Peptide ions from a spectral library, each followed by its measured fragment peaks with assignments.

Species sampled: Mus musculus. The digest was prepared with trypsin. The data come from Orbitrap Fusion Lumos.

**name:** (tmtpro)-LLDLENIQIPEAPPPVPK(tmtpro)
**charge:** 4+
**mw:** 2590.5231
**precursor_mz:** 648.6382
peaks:
110.071:3
120.081:5
136.075:3
167.118:3 = internal PP-CO
169.133:6 = internal PV-CO
183.113:2
195.113:7 = internal PP
197.128:4 = internal PV
199.107:5 = internal PE-CO
200.139:4 = internal NI-CO
201.123:2 = internal LD-CO
214.155:3 = internal IQ-CO
226.082:3 = internal EN-H2O
227.102:13 = internal PE
228.134:2 = internal NI
229.118:2 = internal LD
230.170:7
242.150:4 = internal IQ
243.134:2 = internal LE
244.092:3 = internal EN
266.186:3
294.146:3
294.182:8 = internal PPV
298.140:13 = internal PEA
305.214:9 = cleaved tag
356.193:2 = internal NIQ
357.176:2 = internal LEN
363.239:9
371.214:3
371.716:3
388.288:5
390.303:5 = a1
391.234:10 = internal PPPV
395.192:4 = internal PEAP
404.282:2
418.298:18 = b1
428.235:2
451.320:27 = y1
475.320:2
492.245:3 = internal PEAPP
508.341:2
531.382:12 = b2
547.369:2
548.372:100 = y2
604.362:5
646.409:58 = b3
660.372:2
731.498:2 = a4
744.493:10 = y4
759.493:32 = b4
841.546:32 = y5
856.466:4
860.540:2 = a5
888.535:33 = b5
938.599:11 = y6
974.583:3 = a6
985.555:2 = b6-NH3
1002.577:42 = b6
1084.578:4
1087.585:6
1115.661:14 = b7
1200.668:2
1226.694:5 = b8-NH3
1243.718:5 = b8
Confidence in the match: secure